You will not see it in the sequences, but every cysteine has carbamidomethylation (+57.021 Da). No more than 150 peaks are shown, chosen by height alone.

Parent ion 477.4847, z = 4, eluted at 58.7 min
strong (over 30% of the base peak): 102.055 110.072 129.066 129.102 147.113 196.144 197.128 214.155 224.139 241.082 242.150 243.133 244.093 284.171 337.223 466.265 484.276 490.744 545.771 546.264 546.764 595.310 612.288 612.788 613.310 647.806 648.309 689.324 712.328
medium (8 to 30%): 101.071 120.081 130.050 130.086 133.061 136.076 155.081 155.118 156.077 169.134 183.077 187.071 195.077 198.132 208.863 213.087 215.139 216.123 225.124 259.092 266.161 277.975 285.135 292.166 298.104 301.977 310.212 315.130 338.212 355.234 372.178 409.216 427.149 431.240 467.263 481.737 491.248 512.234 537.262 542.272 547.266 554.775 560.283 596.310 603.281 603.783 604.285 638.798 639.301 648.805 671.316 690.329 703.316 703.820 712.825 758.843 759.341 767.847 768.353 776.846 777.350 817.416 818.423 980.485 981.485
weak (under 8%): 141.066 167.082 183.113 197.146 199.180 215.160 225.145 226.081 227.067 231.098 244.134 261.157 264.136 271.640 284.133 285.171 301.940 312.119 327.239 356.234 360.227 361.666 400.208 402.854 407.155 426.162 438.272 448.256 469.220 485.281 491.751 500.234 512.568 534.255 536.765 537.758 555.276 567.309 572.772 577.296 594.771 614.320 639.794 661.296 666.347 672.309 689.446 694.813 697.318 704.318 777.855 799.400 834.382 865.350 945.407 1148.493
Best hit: QIIEEADQYKEEFHK
Confidence in the match: 0.99
Mass error: -0.6 ppm; Explained intensity: 76%; Bonds covered: 13 of 14; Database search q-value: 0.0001; Measured neutral mass: 1905.910 Da
Explained peaks: 102.055 [imm. E]; 612.288 [y_9²⁺]; 214.155 [a_2]; 129.102 [y_1-H2O]; 466.265 [b_4-H2O]; 647.806 [y_10²⁺]; 337.223 [b_3-H2O]; 546.264 [y_8-NH3²⁺]; 224.139 [b_2-H2O]; 595.310 [b_5-H2O]; 612.788 [y_9²⁺ 13C]; 110.072 [imm. H]; 689.324 [y_5]; 490.744 [y_7²⁺]; 648.309 [y_10²⁺ 13C]; 244.093 [internal DQ]; 242.150 [b_2]; 243.133 [internal IE]; 284.171 [y_2]; 712.328 [y_11²⁺]; 545.771 [y_8-H2O²⁺]; 147.113 [y_1]; 484.276 [b_4]; 546.764 [y_8-NH3²⁺ 13C]; 241.082 [internal EE-H2O]; 215.139 [internal IE-CO]; 817.416 [y_6]; 355.234 [b_3]; 431.240 [y_3]; 980.485 [y_7]; 776.846 [y_12²⁺]; 554.775 [y_8²⁺]; 671.316 [y_5-H2O]; 101.071 [a_1]; 130.086 [y_1-NH3]; 259.092 [internal EE]; 712.825 [y_11²⁺ 13C]; 596.310 [b_5-H2O 13C]; 703.316 [y_11-H2O²⁺]; 560.283 [y_4]; 603.783 [y_9-H2O²⁺ 13C]; 768.353 [y_12-H2O²⁺ 13C]; 703.820 [y_11-H2O²⁺ 13C]; 285.135 [internal FH]; 315.130 [internal ADQ]; 266.161 [y_2-H2O]; 136.076 [imm. Y]; 491.248 [y_7²⁺ 13C]; 648.805 [y_10²⁺ 13C2]; 767.847 [y_12-H2O²⁺]; 638.798 [y_10-H2O²⁺]; 690.329 [y_5 13C]; 467.263 [b_4-H2O 13C]; 603.281 [y_9-H2O²⁺]; 777.350 [y_12²⁺ 13C]; 639.301 [y_10-H2O²⁺ 13C]; 409.216 [y_6²⁺]; 547.266 [y_8-NH3²⁺ 13C2]; 225.124 [b_2-NH3]; 187.071 [internal AD]; 120.081 [imm. F]; 818.423 [y_6 13C]; 981.485 [y_7 13C]; 481.737 [y_7-H2O²⁺]; 292.166 [internal YK]; 372.178 [internal IEE]; 542.272 [y_4-H2O]; 216.123 [y_3²⁺]; 604.285 [y_9-H2O²⁺ 13C2]; 555.276 [y_8²⁺ 13C]; 704.318 [y_11-H2O²⁺ 13C2]; 666.347 [b_6-H2O]; 777.855 [y_12²⁺ 13C2]; 215.160 [a_2 13C]; 485.281 [b_4 13C]; 231.098 [internal EE-CO]; 400.208 [y_6-H2O²⁺]; 407.155 [internal DQY]; 491.751 [y_7²⁺ 13C2]; 356.234 [b_3 13C]; 225.145 [b_2-H2O 13C]; 271.640 [y_4-H2O²⁺]; 244.134 [internal IE 13C]; 534.255 [internal KEEF]; 327.239 [a_3]

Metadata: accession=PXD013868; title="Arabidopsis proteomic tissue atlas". The sample analysed here came from Arabidopsis thaliana. Recorded for this sample: strain: Columbia-0; genotype: wild type. Proteins were subjected to digestion with trypsin. Instrument: Q Exactive HF; fragmentation: HCD.